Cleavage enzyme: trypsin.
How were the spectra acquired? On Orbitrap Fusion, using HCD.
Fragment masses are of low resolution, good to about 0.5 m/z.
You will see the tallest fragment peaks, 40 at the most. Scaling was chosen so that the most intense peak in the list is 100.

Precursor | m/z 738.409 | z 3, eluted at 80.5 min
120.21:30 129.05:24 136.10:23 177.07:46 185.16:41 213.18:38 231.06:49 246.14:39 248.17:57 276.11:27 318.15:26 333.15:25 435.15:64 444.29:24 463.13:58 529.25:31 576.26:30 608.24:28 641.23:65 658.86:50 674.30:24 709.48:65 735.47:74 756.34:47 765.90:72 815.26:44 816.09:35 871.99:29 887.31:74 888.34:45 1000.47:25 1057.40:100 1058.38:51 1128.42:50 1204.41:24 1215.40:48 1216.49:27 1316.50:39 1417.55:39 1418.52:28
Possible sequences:
1) KKLQ(+0.98)EQLMGAVVMEKPNIR (less likely, 35%)
2) KKLQEQ(+0.98)LMGAVVMEKPNIR (less likely, 25%)
3) something unlisted (about even, 40%)
Positional isomers that this scan does not fully resolve.
Observed mass: 2212.205 Da
Matched peaks under the best match:
120.21 30 unassigned
129.05 24 b2^2
136.10 23 unassigned
177.07 46 unassigned
185.16 41 unassigned
213.18 38 unassigned
231.06 49 unassigned
246.14 39 unassigned
248.17 57 unassigned
276.11 27 unassigned
318.15 26 unassigned
333.15 25 unassigned
435.15 64 b7^2
444.29 24 y7^2
463.13 58 unassigned
529.25 31 b9^2 or y14^3
576.26 30 unassigned
608.24 28 unassigned
641.23 65 unassigned
658.86 50 unassigned
674.30 24 unassigned
709.48 65 unassigned
735.47 74 unassigned
756.34 47 y6
765.90 72 unassigned
815.26 44 unassigned
816.09 35 unassigned
871.99 29 unassigned
887.31 74 y7
888.34 45 y7+i
1000.47 25 b8
1057.40 100 b9
1058.38 51 b9+i
1128.42 50 b10
1204.41 24 unassigned
1215.40 48 unassigned
1216.49 27 unassigned
1316.50 39 unassigned
1417.55 39 unassigned
1418.52 28 unassigned